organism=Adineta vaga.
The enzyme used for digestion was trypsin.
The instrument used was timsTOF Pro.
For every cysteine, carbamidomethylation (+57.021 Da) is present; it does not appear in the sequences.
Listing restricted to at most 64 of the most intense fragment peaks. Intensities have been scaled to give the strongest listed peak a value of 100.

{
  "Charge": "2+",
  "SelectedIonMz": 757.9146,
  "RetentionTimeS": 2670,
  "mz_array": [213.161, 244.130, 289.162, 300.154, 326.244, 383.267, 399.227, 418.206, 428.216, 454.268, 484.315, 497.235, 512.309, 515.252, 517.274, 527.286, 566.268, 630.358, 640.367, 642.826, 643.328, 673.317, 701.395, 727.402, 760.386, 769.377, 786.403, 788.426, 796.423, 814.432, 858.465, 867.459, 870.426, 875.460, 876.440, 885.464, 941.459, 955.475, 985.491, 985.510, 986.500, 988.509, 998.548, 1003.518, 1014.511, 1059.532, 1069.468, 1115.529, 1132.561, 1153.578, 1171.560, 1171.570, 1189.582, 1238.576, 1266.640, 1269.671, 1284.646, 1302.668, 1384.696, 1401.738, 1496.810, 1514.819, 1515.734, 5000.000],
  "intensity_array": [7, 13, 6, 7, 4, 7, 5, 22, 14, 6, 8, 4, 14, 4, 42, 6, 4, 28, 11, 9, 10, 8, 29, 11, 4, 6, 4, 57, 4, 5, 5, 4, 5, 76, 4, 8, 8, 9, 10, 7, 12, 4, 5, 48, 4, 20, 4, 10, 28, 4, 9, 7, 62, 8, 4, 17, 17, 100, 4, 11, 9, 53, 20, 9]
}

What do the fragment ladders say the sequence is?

A neutral mass of 1513.815 Da follows from the precursor at m/z 757.9146 with charge 2+.

Take water plus a proton (19.018) as the start and read the y series from the C-terminus:
y2 289.162: +270.144 = maybe N + R; order not shown
y3 418.206: +129.044 = E
y4 517.274: +99.068 = V
y5 630.358: +113.084 = L/I
y6 701.395: +71.037 = A
y7 788.426: +87.031 = S
y8 875.460: +87.034 = S
y9 1003.518: +128.058 = Q
y10 1132.561: +129.043 = E
y11 1189.582: +57.021 = G
y12 1302.668: +113.086 = L/I
y13 1401.738: +99.070 = V
From the last y ion to the whole peptide (MH+): 113.08 = L/I

The b-ion series, read from the N-terminus, with a start of 1.007 (one proton):
b2 213.161: +212.154 = maybe L/I + V; order not shown
b3 326.244: +113.083 = L/I
b4 383.267: +57.023 = G
b5 512.309: +129.042 = E
b6 640.367: +128.058 = Q
b7 727.402: +87.035 = S
b8 814.432: +87.030 = S
b9 885.464: +71.032 = A
b10 998.548: +113.084 = L/I

Sequence with mass gaps: LVLGEQSSALVE[270.144]. Read L as L or I.

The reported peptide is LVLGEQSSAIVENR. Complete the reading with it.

270.144: NR, 270.144 by calculation
The whole peptide comes to 1513.810 Da, against 1513.815 measured.

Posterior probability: 99%
Labelled peaks: b2 213.16, y2 289.16, internal-LGE 300.15, b3 326.24, b4 383.27, internal-VLGE 399.23, y3 418.21, internal-LGEQ 428.22, a5 484.32, b5 512.31, y4 517.27, y5 630.36, b6 640.37, y12-H2O(2+) 642.83, y12-NH3(2+) 643.33, y6 701.40, b7 727.40, y7 788.43, b8-H2O 796.42, b8 814.43, b9-H2O 867.46, y8 875.46, b9 885.46, y9-H2O 985.51, y9-NH3 986.50, b10 998.55, y9 1003.52, y10-NH3 1115.53, y10 1132.56, y11-H2O 1171.57, y11 1189.58, y12-H2O 1284.65, y12 1302.67, y13 1401.74, parent 1514.82